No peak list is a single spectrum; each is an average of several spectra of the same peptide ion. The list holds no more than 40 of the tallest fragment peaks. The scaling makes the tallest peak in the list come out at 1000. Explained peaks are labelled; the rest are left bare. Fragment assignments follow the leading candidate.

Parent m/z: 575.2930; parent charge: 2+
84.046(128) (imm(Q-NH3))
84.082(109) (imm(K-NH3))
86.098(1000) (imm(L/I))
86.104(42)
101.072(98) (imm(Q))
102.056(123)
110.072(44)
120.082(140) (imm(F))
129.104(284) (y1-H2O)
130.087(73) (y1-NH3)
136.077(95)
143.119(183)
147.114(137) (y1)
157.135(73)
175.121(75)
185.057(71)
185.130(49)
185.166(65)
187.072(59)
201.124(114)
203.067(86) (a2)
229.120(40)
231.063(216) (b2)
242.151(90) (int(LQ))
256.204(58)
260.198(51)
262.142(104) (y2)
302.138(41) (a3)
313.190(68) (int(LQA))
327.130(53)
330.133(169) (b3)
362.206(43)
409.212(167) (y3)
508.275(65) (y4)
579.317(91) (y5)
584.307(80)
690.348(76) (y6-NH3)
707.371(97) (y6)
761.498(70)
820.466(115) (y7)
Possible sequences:
1. DDVLQAVFDK, 99%
Modifications: none
Chemical formula: C51H80N12O18
Matched intensity: 71%
Bond coverage: 8 of 9
Source protein: Blue light- and temperature-regulated antirepressor BluF (bluF, P75990)
Stretches of unproven order: none

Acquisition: This one is from Escherichia coli. How were the ions fragmented? By HCD.